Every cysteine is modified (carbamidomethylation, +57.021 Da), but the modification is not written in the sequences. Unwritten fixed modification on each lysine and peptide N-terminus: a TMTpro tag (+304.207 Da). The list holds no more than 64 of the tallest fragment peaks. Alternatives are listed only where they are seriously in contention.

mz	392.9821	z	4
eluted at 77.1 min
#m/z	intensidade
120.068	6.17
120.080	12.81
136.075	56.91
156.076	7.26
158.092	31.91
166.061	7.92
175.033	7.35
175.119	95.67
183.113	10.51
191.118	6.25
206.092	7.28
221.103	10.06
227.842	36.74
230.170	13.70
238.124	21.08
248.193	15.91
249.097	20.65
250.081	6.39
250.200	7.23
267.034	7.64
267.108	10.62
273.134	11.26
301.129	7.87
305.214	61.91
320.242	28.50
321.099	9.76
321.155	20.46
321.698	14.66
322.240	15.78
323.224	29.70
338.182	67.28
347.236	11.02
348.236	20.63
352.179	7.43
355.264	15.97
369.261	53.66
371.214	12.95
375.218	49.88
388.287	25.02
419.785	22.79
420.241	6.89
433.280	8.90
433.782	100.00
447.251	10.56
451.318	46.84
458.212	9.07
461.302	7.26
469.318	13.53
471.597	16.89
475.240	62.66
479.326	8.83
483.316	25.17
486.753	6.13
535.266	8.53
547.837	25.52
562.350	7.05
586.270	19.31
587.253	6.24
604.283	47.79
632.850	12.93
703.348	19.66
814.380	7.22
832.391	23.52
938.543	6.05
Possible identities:
#1 KEVEHYR (prob. 99%)
Mass error: +1.6 ppm; Share of listed intensity explained: 58%; Backbone bonds with an ion: 6 of 6; Measured neutral mass: 1567.899 Da
Identified fragments:
- imm Y, 136.08
- y1-NH3, 158.09
- y1, 175.12
- y3 2+, 238.12
- int. EH-H2O, 249.10
- int. EH, 267.11
- int. HY-CO, 273.13
- int. HY, 301.13
- intact tag, 305.21
- y2-NH3, 321.16
- y2, 338.18
- y5 2+, 352.18
- b1 2+, 369.26
- b2 2+, 433.78
- y3-NH3, 458.21
- y3, 475.24
- b3 2+, 483.32
- b4 2+, 547.84
- y4-H2O, 586.27
- y4-NH3, 587.25
- y4, 604.28
- y5, 703.35
- y6-H2O, 814.38
- y6, 832.39

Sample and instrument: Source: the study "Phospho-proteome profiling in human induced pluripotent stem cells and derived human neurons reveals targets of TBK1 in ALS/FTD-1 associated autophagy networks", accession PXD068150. Sample from Homo sapiens. The sample: method: TMTpro 18-plex, Orbitrap HCD MS2. Proteolytic enzyme: trypsin. Fragment ions were generated by HCD.